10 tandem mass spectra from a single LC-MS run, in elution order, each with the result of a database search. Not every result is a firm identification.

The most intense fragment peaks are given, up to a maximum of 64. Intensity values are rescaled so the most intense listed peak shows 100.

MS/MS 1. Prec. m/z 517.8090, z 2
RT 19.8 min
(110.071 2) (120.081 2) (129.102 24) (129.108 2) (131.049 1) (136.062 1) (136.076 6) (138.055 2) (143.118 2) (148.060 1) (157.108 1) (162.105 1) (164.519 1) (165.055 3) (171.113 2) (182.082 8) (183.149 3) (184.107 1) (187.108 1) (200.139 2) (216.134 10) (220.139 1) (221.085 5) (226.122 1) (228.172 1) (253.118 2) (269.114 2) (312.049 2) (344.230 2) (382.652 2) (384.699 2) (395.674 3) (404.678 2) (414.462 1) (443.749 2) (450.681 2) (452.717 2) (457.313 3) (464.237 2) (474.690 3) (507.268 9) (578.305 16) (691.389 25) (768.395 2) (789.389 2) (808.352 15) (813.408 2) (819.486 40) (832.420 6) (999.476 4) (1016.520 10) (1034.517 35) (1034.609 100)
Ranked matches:
1) SKKLAGQRF [90%]
Calculated monoisotopic mass: 1033.6033 Da | Protein: Four and a half LIM domains protein 1 (FHL1, Q13642) | Species: Homo sapiens | Measured neutral mass: 1033.603 Da
What each peak is:
  120.08 immonium F
  216.13 b2
  344.23 b3
  457.31 b4
  507.27 y4
  578.31 y5
  691.39 y6
  819.49 y7
  1034.61 p

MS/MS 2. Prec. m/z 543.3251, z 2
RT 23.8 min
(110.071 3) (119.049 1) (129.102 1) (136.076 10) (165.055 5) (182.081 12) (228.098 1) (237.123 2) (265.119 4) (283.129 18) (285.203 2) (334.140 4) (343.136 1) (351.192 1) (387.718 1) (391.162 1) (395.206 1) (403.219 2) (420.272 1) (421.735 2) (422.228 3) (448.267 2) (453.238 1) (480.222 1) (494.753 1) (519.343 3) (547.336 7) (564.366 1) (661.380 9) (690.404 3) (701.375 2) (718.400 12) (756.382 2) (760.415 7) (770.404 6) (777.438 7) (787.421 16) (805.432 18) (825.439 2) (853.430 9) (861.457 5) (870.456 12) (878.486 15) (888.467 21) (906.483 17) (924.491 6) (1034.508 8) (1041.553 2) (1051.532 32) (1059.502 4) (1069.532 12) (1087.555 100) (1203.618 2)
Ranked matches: no confident match
Measured neutral mass: 1084.636 Da
Part of the spectrum fits: RKYVNGSTY (2+), giving y1 182.08, y2 283.13, b2 285.20, b3 448.27, b4 547.34, b5 661.38, b6 718.40, b7 805.43, b8 906.48

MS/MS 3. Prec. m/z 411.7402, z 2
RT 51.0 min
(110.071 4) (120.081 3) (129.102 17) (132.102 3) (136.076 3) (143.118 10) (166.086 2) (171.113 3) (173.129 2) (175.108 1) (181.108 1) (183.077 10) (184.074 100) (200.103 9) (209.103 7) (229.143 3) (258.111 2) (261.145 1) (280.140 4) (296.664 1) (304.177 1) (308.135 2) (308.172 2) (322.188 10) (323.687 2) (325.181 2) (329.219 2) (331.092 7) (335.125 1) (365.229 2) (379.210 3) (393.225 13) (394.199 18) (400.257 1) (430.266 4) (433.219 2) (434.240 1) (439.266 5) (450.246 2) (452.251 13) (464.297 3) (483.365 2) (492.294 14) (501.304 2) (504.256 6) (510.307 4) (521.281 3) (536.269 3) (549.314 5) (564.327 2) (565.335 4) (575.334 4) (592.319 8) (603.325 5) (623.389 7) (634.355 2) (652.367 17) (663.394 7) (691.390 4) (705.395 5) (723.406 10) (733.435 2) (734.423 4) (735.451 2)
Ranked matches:
1) VASIKTGF [95%]
Calculated monoisotopic mass: 821.4647 Da | Protein: Eukaryotic translation initiation factor 2 subunit 2 (EIF2S2, P20042) | Species: Homo sapiens | Measured neutral mass: 821.466 Da
What each peak is:
  120.08 immonium F
  143.12 a2
  166.09 y1
  171.11 b2
  434.24 y4-H2O
  452.25 y4
  565.34 y5
  634.36 y6-H2O
  652.37 y6
  705.40 y7-H2O
  723.41 y7

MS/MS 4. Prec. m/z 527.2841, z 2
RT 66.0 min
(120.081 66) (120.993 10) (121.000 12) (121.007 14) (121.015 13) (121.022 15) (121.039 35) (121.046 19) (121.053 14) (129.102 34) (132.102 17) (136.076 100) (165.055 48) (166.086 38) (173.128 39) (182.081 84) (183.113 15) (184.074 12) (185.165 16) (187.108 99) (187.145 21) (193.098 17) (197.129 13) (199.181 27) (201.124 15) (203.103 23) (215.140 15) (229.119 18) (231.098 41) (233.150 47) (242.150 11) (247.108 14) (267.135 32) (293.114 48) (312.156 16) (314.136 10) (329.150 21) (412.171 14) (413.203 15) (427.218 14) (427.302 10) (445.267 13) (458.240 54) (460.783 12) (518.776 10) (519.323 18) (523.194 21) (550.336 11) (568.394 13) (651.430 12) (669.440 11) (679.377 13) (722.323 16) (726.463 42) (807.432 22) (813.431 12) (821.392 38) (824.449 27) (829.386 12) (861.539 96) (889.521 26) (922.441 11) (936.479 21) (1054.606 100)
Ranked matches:
1) SLLHVEQEV [85%]
Calculated monoisotopic mass: 1052.5502 Da | Protein: ATP-binding cassette sub-family F member 3 (ABCF3, Q9NUQ8) | Species: Homo sapiens | Measured neutral mass: 1052.554 Da
What each peak is:
  173.13 a2
  183.11 b2-H2O
  201.12 b2
  229.12 y2-H2O
  427.22 y7^2
  518.78 p-NH3^2
  550.34 b5
  679.38 b6
  807.43 b7
  936.48 b8

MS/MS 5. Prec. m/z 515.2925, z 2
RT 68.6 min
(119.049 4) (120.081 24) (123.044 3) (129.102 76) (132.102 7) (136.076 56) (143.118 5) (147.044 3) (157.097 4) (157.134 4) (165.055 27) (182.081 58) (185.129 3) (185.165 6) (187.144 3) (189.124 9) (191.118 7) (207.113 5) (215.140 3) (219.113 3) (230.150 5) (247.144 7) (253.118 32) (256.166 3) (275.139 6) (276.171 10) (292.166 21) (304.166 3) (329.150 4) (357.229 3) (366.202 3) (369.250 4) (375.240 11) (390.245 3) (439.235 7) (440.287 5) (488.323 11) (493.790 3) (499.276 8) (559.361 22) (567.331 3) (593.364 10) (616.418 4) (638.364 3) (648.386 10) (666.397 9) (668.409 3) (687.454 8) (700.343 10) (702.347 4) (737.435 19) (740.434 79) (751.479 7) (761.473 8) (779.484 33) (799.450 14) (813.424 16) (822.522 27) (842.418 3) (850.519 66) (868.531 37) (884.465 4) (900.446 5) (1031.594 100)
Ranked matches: no peptide assigned
Measured neutral mass: 1028.570 Da

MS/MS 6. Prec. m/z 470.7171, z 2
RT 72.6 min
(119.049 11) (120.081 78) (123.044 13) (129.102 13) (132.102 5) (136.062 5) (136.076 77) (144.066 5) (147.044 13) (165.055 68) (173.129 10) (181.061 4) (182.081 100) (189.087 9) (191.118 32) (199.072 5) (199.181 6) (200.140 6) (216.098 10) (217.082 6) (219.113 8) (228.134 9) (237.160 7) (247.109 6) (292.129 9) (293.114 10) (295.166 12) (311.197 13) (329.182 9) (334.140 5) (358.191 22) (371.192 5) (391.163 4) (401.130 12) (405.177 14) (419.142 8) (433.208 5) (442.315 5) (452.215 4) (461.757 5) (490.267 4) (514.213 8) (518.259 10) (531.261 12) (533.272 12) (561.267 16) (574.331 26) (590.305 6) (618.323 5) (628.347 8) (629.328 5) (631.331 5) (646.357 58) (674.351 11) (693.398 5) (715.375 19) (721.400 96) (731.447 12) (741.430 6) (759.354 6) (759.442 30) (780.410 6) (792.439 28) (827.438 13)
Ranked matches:
1) DTDSINLY [75%]
Measured neutral mass: 939.420 Da
What each peak is:
  136.08 immonium Y
  182.08 y1
  189.09 a2
  199.07 b2-H2O
  217.08 b2
  295.17 y2
  401.13 b4-H2O
  419.14 b4
  514.21 b5-H2O
  759.35 b7

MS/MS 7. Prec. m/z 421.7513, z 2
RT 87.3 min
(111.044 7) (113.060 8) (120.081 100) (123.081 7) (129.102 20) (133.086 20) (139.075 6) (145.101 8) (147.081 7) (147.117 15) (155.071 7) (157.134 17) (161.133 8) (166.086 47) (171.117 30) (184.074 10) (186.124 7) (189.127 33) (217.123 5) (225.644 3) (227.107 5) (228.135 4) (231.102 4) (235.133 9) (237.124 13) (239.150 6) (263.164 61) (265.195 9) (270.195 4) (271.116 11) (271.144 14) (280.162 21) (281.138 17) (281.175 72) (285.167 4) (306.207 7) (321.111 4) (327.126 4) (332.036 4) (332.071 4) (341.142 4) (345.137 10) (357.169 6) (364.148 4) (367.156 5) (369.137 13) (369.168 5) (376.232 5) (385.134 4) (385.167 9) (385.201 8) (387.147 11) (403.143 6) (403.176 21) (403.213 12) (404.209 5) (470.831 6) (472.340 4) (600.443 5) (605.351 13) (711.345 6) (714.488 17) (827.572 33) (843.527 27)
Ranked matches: not identified
Measured neutral mass: 841.488 Da

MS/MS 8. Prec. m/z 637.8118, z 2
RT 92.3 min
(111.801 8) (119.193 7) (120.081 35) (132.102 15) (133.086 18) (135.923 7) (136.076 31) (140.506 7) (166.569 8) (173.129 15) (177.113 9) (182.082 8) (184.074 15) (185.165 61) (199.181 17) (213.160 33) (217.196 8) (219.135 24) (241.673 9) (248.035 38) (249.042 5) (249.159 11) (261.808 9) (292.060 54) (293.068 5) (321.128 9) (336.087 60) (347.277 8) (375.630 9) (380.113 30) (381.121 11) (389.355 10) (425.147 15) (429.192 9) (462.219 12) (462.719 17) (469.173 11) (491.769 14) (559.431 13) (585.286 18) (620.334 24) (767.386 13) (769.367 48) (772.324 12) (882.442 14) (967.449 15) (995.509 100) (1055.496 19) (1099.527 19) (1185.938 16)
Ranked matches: unassigned
Measured neutral mass: 1273.609 Da

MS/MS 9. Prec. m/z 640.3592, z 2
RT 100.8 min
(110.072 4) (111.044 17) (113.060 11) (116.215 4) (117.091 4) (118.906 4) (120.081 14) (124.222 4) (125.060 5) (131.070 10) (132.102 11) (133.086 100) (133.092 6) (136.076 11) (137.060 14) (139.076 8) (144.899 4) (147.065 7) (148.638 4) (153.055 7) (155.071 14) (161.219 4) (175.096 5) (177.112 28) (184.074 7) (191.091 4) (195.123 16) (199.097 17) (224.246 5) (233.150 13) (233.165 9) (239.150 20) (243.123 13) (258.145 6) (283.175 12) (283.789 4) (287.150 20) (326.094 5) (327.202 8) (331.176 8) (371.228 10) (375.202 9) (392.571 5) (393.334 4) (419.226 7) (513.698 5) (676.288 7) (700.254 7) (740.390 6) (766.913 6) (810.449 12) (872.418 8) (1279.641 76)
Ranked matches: not identified
Measured neutral mass: 1278.704 Da

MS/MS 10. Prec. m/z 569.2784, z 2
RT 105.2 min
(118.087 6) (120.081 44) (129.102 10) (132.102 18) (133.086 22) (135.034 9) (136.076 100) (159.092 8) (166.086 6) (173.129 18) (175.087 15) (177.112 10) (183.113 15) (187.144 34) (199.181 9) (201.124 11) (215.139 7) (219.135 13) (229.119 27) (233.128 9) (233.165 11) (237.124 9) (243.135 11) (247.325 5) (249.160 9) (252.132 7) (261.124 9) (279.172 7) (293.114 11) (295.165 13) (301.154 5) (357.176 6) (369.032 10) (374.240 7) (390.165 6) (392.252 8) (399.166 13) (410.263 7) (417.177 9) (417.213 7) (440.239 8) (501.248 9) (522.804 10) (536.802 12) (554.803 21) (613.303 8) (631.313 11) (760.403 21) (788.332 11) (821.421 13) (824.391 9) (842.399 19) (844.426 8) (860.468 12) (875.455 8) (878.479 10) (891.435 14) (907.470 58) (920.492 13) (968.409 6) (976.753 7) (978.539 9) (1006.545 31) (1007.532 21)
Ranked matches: no reliable match
Measured neutral mass: 1136.542 Da

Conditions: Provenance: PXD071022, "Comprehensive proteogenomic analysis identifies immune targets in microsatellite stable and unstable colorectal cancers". The biological material was derived from Homo sapiens. Recorded for this sample: material: primary tumor tissue (colon); clinical group: colorectal adenocarcinoma; extract: HLA class I peptides (W6/32 immunoprecipitation). No protease step here; the peptides were measured undigested. The data come from Orbitrap Ascend.